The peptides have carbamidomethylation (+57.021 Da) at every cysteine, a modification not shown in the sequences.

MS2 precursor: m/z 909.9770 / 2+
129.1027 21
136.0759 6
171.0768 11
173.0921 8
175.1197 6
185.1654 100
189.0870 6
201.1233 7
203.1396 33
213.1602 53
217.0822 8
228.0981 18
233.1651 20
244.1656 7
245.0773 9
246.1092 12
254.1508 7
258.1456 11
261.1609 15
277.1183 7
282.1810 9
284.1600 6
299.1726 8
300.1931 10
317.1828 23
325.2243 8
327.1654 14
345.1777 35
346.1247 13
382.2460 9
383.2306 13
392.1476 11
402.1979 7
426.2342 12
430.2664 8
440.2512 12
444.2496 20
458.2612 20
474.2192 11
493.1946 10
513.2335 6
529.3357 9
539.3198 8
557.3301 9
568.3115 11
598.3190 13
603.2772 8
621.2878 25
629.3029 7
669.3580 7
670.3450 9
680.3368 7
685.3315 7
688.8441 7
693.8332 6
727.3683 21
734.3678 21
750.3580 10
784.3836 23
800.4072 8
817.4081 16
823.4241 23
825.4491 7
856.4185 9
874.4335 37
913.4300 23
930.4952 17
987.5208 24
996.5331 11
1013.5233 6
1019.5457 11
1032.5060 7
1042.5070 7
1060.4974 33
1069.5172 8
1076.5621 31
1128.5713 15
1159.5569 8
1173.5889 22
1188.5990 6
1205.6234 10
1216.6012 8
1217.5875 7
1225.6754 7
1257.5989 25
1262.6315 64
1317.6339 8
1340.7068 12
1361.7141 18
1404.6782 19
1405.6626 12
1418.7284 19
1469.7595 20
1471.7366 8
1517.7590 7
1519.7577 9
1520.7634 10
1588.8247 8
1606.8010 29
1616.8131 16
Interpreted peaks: y2 at 203.1396, y7 at 823.4241, y9 at 1019.5457, y10 at 1076.5621, y11 at 1205.6234, y12 at 1262.6315, y13 at 1361.7141, y14 at 1418.7284, y15 at 1519.7577, y16 at 1606.8010, b2 at 213.1602, b3 at 300.1931, b5 at 458.2612, b6 at 557.3301, b9 at 800.4072, b11 at 996.5331, b13 at 1225.6754, b14 at 1340.7068, b15 at 1469.7595, b16 at 1616.8131, y11-NH3 at 1188.5990, b3-H2O at 282.1810, b4-H2O at 383.2306, b5-H2O at 440.2512, b6-H2O at 539.3198, a2 at 185.1654, a5 at 430.2664, a6 at 529.3357, a16 at 1588.8247, STG-H2O internal at 228.0981, STG internal at 246.1092, GPV internal at 254.1508, TGV internal at 258.1456, PVK internal at 325.2243, KTD-H2O internal at 327.1654, KTD internal at 345.1777, TDE internal at 346.1247, GPVK internal at 382.2460, DEF internal at 392.1476, VKTD internal at 444.2496, KTDE internal at 474.2192, TDEF internal at 493.1946, PVKTDE internal at 670.3450, y15 M+1 at 1520.7634
Call: VISTGVGEGPVKTDEFLA
Confidence: 99%
Other possibilities: none close
Precursor error: -0.9 ppm
Share of listed intensity explained: 53%
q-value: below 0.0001

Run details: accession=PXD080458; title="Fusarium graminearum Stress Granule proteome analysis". Sample organism: Fusarium graminearum. Sample details: extract: stress granule-enriched fraction. The protein sample was treated with trypsin for digestion. Acquired on Q Exactive.